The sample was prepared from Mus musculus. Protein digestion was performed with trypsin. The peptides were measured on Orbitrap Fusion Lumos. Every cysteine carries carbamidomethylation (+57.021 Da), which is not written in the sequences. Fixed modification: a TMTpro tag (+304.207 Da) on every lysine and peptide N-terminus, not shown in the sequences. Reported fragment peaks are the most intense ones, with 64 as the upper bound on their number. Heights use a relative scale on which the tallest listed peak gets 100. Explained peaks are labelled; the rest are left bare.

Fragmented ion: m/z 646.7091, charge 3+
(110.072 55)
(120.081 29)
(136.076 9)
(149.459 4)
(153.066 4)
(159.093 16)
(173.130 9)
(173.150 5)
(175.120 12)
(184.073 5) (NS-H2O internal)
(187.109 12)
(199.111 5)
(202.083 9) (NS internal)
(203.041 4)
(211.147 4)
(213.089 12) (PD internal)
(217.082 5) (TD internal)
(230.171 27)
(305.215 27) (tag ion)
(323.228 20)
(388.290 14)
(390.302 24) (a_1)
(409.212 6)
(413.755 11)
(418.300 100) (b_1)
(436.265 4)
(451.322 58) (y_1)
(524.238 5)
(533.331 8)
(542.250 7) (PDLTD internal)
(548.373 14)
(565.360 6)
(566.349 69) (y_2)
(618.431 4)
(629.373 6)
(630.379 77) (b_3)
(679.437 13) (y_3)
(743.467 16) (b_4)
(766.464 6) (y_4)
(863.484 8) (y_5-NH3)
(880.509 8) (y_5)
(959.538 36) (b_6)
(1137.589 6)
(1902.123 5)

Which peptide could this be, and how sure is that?
IPDLTDVNSIDK (0.99)

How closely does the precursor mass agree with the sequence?
The m/z should be 646.7062 in theory, so the error is +4.5 ppm.

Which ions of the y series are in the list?
y1, y2, y3, y4 and y5.

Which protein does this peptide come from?
Gamma-aminobutyric acid receptor subunit beta-1 (Gabrb1, P50571), residues 440 to 451.